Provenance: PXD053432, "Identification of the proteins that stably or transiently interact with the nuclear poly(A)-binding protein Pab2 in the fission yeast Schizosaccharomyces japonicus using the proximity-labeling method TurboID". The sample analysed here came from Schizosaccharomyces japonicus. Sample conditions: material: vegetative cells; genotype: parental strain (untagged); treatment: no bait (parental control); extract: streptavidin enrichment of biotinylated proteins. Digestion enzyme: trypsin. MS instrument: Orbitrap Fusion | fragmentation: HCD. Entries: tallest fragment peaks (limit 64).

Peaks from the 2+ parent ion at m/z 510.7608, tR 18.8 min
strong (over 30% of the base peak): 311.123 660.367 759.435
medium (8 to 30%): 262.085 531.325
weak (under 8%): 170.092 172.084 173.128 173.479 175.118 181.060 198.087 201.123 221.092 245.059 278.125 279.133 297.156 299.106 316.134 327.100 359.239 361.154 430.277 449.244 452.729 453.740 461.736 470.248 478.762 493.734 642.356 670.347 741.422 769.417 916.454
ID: NM[+15.9949]VETAAIR 0.99
PTMs: oxidation on M2; Molecular formula: C41H73N13O15S; Calculated mass: 1019.5070 Da; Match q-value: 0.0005; Protein: 40S ribosomal protein S26 (rps26a, B6K0H3); Neutral mass: 1019.507 Da
Fragment assignments: {"175.118": "y1", "198.087": "b2-CH4SO", "245.059": "b2-NH3", "262.085": "b2", "297.156": "b3-CH4SO", "359.239": "y3", "361.154": "b3", "430.277": "y4", "453.740": "y8 2+", "478.762": "prec-CH4SO 2+", "531.325": "y5", "642.356": "y6-H2O", "660.367": "y6", "741.422": "y7-H2O", "759.435": "y7"}